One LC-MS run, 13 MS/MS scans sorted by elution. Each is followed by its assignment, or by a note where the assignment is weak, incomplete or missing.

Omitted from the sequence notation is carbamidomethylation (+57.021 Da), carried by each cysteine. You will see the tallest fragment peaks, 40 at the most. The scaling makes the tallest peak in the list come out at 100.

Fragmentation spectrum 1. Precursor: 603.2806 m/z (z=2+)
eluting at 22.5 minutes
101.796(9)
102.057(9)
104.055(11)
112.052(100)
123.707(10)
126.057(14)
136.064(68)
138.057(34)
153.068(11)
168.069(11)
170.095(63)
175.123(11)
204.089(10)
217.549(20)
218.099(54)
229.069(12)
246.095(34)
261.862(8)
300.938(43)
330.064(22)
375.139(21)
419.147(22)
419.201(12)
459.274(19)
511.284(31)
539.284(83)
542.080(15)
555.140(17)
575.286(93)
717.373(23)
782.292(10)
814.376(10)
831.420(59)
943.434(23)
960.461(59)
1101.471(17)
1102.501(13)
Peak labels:
175.123  y1+
459.274  y4+
717.373  y7+
831.420  y8+
960.461  y9+
246.095  b2+
375.139  b3+
943.434  y9-NH3+
229.069  b2-NH3+
218.099  a2+
102.057  E immonium
104.055  M immonium
Candidate: NMENNGSGQVR (prob. 90%)
Molecular formula: C45H76N18O19S; Monoisotopic mass: 1204.5255 Da; Share of listed intensity explained: 31%; Bonds covered: 5 of 10

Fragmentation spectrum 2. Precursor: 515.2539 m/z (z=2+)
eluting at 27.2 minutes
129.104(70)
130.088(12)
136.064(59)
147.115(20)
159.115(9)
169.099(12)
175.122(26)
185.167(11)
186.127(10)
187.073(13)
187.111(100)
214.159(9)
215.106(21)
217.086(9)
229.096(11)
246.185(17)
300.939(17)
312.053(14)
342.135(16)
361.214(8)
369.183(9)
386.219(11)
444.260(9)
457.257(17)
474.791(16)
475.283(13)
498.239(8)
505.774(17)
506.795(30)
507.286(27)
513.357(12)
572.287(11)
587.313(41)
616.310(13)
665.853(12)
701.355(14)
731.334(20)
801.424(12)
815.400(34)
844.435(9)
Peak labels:
147.115  y1+
246.185  y2+
361.214  y3+
587.313  y5+
701.355  y6+
815.400  y7+
215.106  b2+
129.104  y1-H2O+
130.088  y1-NH3+
187.111  a2+
342.135  PED internal
Candidate: DVNNPEDVK (prob. 95%)
Molecular formula: C42H68N12O18; Monoisotopic mass: 1028.4775 Da; Share of listed intensity explained: 44%; Bonds covered: 6 of 8

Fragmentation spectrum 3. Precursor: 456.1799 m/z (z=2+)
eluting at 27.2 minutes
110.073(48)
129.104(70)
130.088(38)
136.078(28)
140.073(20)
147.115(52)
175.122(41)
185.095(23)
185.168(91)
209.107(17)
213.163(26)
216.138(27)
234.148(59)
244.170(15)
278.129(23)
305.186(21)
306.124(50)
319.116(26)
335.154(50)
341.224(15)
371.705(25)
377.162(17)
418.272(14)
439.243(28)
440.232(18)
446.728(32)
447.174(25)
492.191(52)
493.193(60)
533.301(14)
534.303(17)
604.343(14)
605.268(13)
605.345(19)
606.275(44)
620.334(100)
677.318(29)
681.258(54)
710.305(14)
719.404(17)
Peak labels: none made
Candidate: unknown

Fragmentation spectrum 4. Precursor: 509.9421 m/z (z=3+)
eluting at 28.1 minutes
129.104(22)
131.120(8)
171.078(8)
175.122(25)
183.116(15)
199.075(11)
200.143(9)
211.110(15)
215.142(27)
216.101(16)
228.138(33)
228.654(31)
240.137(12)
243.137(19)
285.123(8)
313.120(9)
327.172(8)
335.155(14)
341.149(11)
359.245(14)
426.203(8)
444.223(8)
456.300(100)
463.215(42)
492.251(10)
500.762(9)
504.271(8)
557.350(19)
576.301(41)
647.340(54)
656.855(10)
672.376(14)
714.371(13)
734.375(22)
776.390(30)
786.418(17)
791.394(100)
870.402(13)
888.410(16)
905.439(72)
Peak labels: none made
Candidate: not identified

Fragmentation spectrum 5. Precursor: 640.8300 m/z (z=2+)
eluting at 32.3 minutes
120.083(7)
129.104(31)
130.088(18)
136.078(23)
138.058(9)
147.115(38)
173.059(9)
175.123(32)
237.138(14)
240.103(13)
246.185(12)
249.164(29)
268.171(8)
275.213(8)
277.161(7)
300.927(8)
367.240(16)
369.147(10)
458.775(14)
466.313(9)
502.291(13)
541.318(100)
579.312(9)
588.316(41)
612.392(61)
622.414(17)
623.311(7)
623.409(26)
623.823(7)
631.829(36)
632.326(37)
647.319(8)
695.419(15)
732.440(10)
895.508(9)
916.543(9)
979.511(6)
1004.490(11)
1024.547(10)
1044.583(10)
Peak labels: none made
Candidate: unidentified

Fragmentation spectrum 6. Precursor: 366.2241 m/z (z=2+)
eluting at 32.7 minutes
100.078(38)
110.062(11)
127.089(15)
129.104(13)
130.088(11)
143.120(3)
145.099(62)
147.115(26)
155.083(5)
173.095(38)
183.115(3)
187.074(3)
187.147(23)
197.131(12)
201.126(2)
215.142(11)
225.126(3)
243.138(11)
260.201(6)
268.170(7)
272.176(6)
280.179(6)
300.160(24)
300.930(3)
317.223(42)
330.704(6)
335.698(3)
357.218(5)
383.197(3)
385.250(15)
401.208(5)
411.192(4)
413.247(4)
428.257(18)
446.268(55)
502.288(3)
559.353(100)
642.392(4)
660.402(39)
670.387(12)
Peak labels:
147.115  y1+
260.201  y2+
317.223  y3+
446.268  y4+
559.353  y5+
280.179  y5++
660.402  y6+
330.704  y6++
173.095  b2+
129.104  y1-H2O+
130.088  y1-NH3+
428.257  y4-H2O+
642.392  y6-H2O+
155.083  b2-H2O+
268.170  b3-H2O+
145.099  a2+
357.218  precursor-H2O++
187.074  EG internal
187.147  TI-CO internal
197.131  TI-H2O internal
215.142  TI internal
225.126  IE-H2O internal
243.138  IE internal
300.160  IEG internal
401.208  TIEG internal
413.247  IEGI internal
Candidate: ATIEGIK (prob. 95%)
Molecular formula: C32H58N8O11; Monoisotopic mass: 730.4225 Da; Share of listed intensity explained: 82%; Bonds covered: 6 of 6

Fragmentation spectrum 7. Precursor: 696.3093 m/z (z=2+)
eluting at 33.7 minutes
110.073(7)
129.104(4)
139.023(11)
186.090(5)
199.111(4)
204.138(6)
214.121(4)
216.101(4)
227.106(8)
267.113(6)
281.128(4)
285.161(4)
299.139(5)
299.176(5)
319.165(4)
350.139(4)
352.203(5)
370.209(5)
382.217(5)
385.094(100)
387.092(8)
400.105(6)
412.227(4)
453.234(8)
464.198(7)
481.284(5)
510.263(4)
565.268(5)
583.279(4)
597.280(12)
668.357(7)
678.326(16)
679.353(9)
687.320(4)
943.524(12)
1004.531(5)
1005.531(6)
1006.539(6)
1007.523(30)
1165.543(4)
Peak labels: none made
Candidate: unassigned

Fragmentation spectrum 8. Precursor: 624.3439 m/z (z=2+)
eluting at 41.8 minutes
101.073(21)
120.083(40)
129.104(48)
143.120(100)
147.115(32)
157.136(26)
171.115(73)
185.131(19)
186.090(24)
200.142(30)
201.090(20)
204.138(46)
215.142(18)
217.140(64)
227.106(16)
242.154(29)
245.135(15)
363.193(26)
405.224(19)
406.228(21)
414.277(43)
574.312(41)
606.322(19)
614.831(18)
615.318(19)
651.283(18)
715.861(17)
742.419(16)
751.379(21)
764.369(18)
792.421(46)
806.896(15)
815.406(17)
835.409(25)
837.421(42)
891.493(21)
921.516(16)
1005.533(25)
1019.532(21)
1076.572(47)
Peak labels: none made
Candidate: not identified

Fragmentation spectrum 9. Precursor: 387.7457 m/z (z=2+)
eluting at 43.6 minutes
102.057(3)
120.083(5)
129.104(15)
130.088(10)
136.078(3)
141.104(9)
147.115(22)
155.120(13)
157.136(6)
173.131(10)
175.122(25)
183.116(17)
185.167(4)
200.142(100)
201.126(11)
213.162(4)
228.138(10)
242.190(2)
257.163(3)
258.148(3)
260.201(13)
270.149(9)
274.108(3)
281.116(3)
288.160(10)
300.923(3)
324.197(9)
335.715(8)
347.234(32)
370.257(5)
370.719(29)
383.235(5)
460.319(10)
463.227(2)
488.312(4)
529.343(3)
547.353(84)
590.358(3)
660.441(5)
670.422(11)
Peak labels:
147.115  y1+
260.201  y2+
347.234  y3+
460.319  y4+
547.353  y5+
660.441  y6+
228.138  b2+
129.104  y1-H2O+
130.088  y1-NH3+
242.190  y2-H2O+
529.343  y5-H2O+
200.142  a2+
173.131  IS-CO internal
183.116  IS-H2O internal
201.126  IS internal
270.149  SIS-H2O internal
288.160  SIS internal
Candidate: NISISLK (prob. 98%)
Molecular formula: C34H63N9O11; Monoisotopic mass: 773.4647 Da; Share of listed intensity explained: 69%; Bonds covered: 6 of 6

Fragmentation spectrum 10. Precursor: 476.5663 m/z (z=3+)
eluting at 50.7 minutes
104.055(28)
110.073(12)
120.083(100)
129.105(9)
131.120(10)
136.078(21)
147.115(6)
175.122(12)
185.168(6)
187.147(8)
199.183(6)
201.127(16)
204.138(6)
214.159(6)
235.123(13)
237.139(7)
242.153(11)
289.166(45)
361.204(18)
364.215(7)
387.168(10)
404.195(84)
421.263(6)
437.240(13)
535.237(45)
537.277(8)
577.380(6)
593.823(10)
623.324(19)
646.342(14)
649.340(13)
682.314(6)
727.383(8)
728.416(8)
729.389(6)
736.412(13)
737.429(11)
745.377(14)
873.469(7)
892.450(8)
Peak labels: none made
Candidate: no confident match

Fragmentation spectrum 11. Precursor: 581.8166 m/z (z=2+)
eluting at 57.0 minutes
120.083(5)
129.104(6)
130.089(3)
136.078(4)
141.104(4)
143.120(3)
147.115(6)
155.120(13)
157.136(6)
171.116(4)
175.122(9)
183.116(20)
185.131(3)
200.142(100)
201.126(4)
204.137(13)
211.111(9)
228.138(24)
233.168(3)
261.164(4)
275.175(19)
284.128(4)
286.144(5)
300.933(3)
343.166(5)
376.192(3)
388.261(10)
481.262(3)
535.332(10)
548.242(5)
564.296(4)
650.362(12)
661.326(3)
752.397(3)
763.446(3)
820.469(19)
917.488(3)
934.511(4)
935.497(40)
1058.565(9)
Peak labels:
147.115  y1+
650.362  y5+
763.446  y6+
820.469  y7+
934.511  y8+
343.166  b3+
129.104  y1-H2O+
130.089  y1-NH3+
917.488  y8-NH3+
211.111  b2-H2O+
201.126  a2+
120.083  F immonium
Candidate: VENGLFENLK (prob. 95%)
Molecular formula: C52H83N13O17; Monoisotopic mass: 1161.6030 Da; Share of listed intensity explained: 19%; Bonds covered: 5 of 9

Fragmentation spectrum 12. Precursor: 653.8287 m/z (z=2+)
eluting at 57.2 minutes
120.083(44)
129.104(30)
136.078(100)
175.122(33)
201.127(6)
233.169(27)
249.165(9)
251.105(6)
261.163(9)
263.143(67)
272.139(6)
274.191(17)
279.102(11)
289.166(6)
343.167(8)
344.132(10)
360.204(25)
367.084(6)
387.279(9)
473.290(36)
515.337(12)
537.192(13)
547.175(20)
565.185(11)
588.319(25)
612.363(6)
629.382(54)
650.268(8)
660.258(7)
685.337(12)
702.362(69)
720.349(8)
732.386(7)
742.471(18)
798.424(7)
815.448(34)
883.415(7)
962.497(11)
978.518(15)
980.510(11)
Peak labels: none made
Candidate: unknown

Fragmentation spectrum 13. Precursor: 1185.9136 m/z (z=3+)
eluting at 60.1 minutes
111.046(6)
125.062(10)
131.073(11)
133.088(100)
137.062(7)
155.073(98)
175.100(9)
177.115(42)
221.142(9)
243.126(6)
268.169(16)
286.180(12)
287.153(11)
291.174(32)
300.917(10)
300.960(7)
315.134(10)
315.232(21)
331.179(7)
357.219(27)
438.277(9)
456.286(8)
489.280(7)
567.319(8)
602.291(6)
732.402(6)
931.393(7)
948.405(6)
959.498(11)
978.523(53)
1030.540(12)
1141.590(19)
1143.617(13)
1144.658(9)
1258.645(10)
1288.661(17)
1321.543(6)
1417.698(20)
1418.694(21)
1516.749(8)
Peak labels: none made
Candidate: unassigned

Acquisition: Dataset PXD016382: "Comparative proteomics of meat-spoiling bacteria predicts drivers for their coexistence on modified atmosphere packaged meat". Cells lysed in 8 M urea by bead beating, reduced (DTT), alkylated (chloroacetamide), trypsin digested, desalted; nanoLC C18 50 min gradient on Q Exactive HF-X, DDA, HCD, positive mode, label-free quantification. Sample conditions: material: bacterial cells; medium: meat simulation medium; time: exponential growth phase. The protein sample was treated with trypsin for digestion. Note that the data were acquired on Q Exactive HF-X with HCD fragmentation.